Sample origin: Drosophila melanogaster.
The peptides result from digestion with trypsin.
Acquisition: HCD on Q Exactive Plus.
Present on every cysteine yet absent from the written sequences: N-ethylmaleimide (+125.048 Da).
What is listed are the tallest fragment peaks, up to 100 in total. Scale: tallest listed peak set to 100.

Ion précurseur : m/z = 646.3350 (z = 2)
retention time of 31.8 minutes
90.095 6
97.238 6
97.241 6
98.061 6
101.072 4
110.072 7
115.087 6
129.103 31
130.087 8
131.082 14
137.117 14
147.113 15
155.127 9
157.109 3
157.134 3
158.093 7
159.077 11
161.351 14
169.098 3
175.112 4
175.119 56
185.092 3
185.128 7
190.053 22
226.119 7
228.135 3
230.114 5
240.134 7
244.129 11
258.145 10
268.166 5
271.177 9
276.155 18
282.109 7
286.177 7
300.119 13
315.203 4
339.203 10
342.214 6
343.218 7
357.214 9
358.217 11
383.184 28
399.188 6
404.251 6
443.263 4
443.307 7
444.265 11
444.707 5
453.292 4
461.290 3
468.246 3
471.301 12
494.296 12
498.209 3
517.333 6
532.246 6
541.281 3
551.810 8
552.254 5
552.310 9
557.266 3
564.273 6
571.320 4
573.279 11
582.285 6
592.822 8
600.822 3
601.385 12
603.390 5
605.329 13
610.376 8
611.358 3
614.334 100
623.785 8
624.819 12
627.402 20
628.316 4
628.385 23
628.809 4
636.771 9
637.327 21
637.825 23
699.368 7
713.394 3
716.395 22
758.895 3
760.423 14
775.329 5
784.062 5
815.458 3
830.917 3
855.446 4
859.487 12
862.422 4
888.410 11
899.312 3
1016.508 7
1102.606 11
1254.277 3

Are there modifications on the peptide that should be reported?
Yes, the peptide is modified: acetylation on the N-terminus and oxidation on M1.

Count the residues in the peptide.
Number of residues: 10.

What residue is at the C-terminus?
Lysine, i.e. K.

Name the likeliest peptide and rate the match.
(+42.01)-M(+15.99)DKVNELKEK
Posterior probability: 99%

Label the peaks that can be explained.
129.10 (y1-H2O), 130.09 (y1-NH3), 147.11 (y1), 190.05 (b1), 258.15 (y2-H2O), 276.16 (y2), 342.21 (internal KVN), 404.25 (y3), 444.71 (b7^2), 468.25 (b4-CH4SO), 494.30 (y8^2), 517.33 (y4), 532.25 (b4), 551.81 (y9^2), 552.31 (y9^2 isotope), 564.27 (b9-H2O^2), 573.28 (b9^2), 582.29 (b5-CH4SO), 614.33 (prec-CH4SO^2), 637.33 (prec-H2O^2), 637.83 (prec-NH3^2), 760.42 (y6), 775.33 (b6), 859.49 (y7), 888.41 (b7), 1016.51 (b8), 1102.61 (y9)

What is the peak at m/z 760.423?
The annotation at m/z 760.423 is y6, which stands for the last 6 residues (NELKEK), charge 1+.

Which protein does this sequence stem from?
Stress-induced-phosphoprotein 1 (Stip1, Q9VPN5), residues 1 to 10.

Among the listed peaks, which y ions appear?
y1, y2, y3, y4, y6, y7, y8 and y9.